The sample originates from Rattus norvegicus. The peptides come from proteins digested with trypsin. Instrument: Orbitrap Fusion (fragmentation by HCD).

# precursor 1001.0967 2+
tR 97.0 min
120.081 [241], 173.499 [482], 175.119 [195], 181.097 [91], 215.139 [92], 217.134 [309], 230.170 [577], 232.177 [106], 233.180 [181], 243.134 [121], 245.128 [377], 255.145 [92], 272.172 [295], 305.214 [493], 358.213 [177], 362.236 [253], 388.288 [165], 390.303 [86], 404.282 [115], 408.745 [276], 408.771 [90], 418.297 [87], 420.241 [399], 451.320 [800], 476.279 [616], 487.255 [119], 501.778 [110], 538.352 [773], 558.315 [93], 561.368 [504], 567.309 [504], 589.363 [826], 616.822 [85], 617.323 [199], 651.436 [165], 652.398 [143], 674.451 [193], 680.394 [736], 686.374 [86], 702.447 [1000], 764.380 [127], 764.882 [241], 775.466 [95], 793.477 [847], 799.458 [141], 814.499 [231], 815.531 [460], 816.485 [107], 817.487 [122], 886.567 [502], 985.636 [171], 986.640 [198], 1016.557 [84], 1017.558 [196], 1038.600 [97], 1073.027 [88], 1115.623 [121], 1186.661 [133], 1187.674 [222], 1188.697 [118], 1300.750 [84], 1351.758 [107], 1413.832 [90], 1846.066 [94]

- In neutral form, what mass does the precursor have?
  2000.179 Da [(m/z − 1.00728) × 2].

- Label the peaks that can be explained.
  * 451.32 = y(1) +K[TMTpro]
* 538.35 = y(2) +S
* 651.44 = y(3) +I
* 814.50 = y(4) +Y
* 1016.56 = y(6) +SD
* 1115.62 = y(7) +V
* 558.32 = y(7)++
* 1186.66 = y(8) +A
* 362.24 = b(1) +[TMTpro]-G
* 476.28 = b(2) +N
* 589.36 = b(3) +I
* 702.45 = b(4) +I
* 815.53 = b(5) +L
* 886.57 = b(6) +A
* 985.64 = b(7) +V
* 561.37 = a(3)
* 674.45 = a(4)
* 305.21 = whole tag
* 986.64 = b(7) iso1

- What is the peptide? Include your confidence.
  [TMTpro]-GNIILAVSDYISK[TMTpro] 0.99

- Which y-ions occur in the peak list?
  y1, y2, y3, y4, y6, y7 and y8.